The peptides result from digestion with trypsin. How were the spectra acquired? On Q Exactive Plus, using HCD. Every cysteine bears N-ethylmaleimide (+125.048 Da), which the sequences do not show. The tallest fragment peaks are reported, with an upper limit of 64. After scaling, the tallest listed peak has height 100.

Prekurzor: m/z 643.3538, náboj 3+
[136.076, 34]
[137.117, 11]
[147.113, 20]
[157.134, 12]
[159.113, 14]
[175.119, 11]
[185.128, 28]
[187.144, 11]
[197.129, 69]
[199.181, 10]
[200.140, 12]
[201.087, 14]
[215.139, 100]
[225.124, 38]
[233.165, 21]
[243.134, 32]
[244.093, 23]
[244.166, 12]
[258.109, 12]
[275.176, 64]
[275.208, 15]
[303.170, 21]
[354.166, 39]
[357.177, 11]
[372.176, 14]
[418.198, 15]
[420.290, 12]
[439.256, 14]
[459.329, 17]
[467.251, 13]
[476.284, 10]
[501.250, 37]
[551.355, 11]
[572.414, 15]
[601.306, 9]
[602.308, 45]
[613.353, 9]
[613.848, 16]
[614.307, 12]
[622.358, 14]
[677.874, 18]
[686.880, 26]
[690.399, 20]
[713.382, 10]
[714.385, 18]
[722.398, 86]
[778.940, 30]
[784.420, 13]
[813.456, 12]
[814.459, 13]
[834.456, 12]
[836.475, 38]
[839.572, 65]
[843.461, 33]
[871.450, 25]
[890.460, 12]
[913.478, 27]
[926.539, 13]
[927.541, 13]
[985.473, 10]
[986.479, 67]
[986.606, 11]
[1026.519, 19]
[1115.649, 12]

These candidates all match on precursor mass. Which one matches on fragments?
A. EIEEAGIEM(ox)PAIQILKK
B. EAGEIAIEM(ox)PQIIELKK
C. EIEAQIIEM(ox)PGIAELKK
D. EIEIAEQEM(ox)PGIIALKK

Select D (EIEIAEQEM(ox)PGIIALKK).

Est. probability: 99%
Fragment ions: {"215.139": "a2", "722.398": "y13++", "839.572": "y8", "354.166": "b3-H2O", "225.124": "b2-H2O", "843.461": "y15++", "243.134": "b2", "778.940": "y14++", "185.128": "IA internal", "686.880": "y12++", "690.399": "y13-CH4SO++", "147.113": "y1", "677.874": "y12-H2O++", "459.329": "y4", "613.848": "y11-NH3++", "275.208": "y2", "572.414": "y5", "372.176": "b3", "622.358": "y11++", "201.087": "AE internal", "467.251": "b4-H2O", "420.290": "y8++", "258.109": "EQ internal", "1115.649": "y10", "834.456": "y15-H2O++", "157.134": "IA-CO internal", "986.606": "y9", "613.353": "y11-H2O++"}